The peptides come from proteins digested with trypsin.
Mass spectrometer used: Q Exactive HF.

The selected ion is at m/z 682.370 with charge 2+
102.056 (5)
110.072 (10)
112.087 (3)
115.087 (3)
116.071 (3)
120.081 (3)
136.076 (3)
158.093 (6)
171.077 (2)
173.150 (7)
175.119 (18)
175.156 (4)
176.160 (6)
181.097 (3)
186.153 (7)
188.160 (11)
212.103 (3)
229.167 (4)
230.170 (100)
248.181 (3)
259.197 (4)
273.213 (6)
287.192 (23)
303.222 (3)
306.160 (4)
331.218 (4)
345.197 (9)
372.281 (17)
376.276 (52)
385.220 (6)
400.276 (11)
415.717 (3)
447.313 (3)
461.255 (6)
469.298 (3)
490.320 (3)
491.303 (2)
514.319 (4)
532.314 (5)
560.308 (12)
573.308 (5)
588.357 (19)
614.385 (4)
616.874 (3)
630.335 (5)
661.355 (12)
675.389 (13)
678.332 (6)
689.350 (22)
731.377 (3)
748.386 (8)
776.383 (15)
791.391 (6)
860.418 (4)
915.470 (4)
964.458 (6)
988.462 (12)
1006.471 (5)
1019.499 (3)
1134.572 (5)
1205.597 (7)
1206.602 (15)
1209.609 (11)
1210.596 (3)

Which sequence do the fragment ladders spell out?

A neutral mass of 1362.725 Da follows from the precursor at m/z 682.370 with charge 2+.

In the y series, reading runs from the C-terminus and begins at water plus a proton (19.018):
y1 376.276: +357.258 = K(+229.16)
y2 491.303: +115.027 = D
y3 588.357: +97.054 = P
y4 675.389: +87.032 = S
y6 964.458: +289.069 = maybe C(+57.02) + E; order not shown
Intact peptide (MH+) less the final y ion: 399.27 = maybe A + V, or G + L/I, after taking off the terminal +229.16; order not shown

b-ion ladder, read starting at the N-terminus, from a single proton (1.007):
b1 287.192: +286.185 = G with the terminal +229.16
b2 400.276: +113.084 = L/I
b3 560.308: +160.032 = C(+57.02)
b4 689.350: +129.042 = E
b5 776.383: +87.033 = S
b7 988.462: +212.079 = maybe D + P; order not shown
MH+ - H2O - last b ion: 357.26 = K(+229.16)

[TMT6plex]-GIC[Carbamidomethyl]ESPDK[TMT6plex] matches; calculated mass 1362.722 Da. The masses do not tell L from I, so that choice is not read from the ladders.

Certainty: confident
Explained peaks: 230.170 = cleaved tag, 376.276 = y1, 287.192 = b1, 689.350 = b4, 588.357 = y3, 372.281 = a2, 776.383 = b5, 675.389 = y4, 988.462 = b7, 560.308 = b3, 661.355 = a4, 400.276 = b2, 748.386 = a5, 964.458 = y6, 102.056 = imm(E), 532.314 = a3, 259.197 = a1, 491.303 = y2